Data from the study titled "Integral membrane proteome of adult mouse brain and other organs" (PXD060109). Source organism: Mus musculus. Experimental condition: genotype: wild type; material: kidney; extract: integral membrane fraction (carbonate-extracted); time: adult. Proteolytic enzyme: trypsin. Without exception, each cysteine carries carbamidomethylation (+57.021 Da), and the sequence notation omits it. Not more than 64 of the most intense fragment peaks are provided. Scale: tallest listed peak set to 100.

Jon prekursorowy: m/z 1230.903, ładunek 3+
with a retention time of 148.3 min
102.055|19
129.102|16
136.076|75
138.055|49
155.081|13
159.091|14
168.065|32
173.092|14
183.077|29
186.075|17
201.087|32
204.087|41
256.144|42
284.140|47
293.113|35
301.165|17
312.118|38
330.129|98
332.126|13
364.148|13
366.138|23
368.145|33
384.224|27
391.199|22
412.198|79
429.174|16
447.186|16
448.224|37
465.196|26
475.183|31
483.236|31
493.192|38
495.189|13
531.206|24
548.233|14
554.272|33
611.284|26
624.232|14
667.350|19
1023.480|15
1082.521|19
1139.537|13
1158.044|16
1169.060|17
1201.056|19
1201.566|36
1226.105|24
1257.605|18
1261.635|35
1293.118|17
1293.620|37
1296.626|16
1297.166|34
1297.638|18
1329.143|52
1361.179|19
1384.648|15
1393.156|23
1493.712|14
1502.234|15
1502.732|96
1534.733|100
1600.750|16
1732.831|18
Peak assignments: 391.199 = y3, 448.224 = y4, 611.284 = y5, 1082.521 = y9, 1201.056 = y20++, 1257.605 = y21++, 1293.118 = y22++, 201.087 = b2, 330.129 = b3, 493.192 = b4, 624.232 = b5, 129.102 = y1-H2O, 384.224 = y4-CH4SO, 1169.060 = y20-CH4SO++, 183.077 = b2-H2O, 312.118 = b3-H2O, 475.183 = b4-H2O, 102.055 = a1, 173.092 = a2, 465.196 = a4, 364.148 = internal AEY, 412.198 = internal PWQ, 483.236 = internal PWQA, 495.189 = internal AEYM, 554.272 = internal PWQAA, 667.350 = internal PWQAAL, 136.076 = immonium Y, 159.091 = immonium W, 1201.566 = y20++ isotope, 1293.620 = y22++ isotope
Interpretation: EAEYMPWQAALSSLNYFTLMFDRSEVYGPM(ox)K
Estimated probability: 90%
Formula: C168H244N38O50S3; Bonds covered: 11 of 30; Precursor neutral mass: 3689.687 Da; Order taken from the database: E1-A2, P6-A9, S12-D22, R23-V26, P29-K31